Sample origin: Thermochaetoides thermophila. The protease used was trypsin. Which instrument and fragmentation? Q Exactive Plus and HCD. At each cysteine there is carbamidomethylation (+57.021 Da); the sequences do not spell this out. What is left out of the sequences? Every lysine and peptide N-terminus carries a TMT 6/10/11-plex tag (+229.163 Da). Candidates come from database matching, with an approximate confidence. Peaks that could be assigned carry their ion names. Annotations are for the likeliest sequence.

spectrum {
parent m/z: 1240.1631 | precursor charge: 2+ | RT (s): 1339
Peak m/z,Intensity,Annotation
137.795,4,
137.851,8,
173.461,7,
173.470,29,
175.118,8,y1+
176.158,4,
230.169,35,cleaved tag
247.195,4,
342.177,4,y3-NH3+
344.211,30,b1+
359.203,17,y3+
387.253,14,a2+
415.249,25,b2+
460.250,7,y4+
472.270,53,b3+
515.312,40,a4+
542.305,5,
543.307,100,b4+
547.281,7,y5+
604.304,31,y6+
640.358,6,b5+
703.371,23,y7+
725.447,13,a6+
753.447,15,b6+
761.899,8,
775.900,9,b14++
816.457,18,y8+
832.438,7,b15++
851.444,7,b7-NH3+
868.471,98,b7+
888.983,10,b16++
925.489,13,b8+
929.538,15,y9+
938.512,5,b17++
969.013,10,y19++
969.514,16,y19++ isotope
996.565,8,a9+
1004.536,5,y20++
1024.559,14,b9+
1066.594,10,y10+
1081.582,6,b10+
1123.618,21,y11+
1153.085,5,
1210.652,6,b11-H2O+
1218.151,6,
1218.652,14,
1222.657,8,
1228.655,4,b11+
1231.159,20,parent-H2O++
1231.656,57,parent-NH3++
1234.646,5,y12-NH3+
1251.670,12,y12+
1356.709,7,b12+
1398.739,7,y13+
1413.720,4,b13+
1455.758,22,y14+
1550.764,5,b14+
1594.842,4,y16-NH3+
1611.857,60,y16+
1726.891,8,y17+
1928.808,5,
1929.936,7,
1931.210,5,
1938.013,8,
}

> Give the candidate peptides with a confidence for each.
NAGAPIDGVGFQGHLIVGSTPSR
Confidence: 0.99

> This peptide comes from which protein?
Beta-xylanase (CTHT_0050050, G0SBF1, Chaetomium thermophilum), residues 214 to 236.

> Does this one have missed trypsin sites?
Zero.

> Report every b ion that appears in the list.
b1, b2, b3, b4, b5, b6, b7, b8, b9, b10, b11, b12, b13, b14, b15, b16 and b17.